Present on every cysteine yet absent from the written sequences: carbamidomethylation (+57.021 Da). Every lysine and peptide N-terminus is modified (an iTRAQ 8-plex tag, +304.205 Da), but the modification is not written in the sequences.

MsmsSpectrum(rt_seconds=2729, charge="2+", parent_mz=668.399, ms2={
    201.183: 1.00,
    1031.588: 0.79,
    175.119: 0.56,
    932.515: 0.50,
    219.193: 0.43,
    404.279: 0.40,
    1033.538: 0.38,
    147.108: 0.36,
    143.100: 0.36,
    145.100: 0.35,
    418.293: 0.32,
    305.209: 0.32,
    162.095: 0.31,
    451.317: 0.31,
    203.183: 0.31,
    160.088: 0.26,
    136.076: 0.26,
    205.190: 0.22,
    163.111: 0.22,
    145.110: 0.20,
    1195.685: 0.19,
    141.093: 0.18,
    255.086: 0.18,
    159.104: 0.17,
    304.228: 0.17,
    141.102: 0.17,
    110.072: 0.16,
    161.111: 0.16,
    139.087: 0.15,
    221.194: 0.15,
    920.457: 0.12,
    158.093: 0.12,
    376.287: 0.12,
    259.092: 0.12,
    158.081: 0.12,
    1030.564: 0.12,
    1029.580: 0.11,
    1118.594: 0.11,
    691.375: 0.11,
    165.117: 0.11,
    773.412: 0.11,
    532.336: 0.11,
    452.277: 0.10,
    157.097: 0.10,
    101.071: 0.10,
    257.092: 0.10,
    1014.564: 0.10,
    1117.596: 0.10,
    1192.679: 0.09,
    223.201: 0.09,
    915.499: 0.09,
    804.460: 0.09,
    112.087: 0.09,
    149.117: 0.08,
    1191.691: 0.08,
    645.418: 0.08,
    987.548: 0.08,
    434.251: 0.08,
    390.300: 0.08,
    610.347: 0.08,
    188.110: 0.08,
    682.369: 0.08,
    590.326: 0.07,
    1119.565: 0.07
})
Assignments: y1 at 175.119, y9 at 932.515, b1 at 404.279, y1-NH3 at 158.093, a1 at 376.287, y6 at 691.375, b3 at 532.336, y9-NH3 at 915.499, y7 at 804.460, imm R-NH3 at 112.087, b4 at 645.418, y5 at 590.326
Best hit: VGALTNTLSR
Estimated probability: 0.99
Mods: only the fixed ones
Theoretical neutral mass: 1334.7825 Da
Explained intensity: 18%
Bond coverage: 5 of 9
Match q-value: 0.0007
Species: Homo sapiens
Precursor neutral mass: 1334.783 Da
Residues whose order the peaks leave open: G2-A3, N6-S9

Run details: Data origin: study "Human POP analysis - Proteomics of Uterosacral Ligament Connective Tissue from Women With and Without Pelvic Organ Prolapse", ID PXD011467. Sample origin: Homo sapiens. Conditions of this sample: material: uterosacral ligament connective tissue. Proteins were subjected to digestion with trypsin. Acquisition was done on Q Exactive.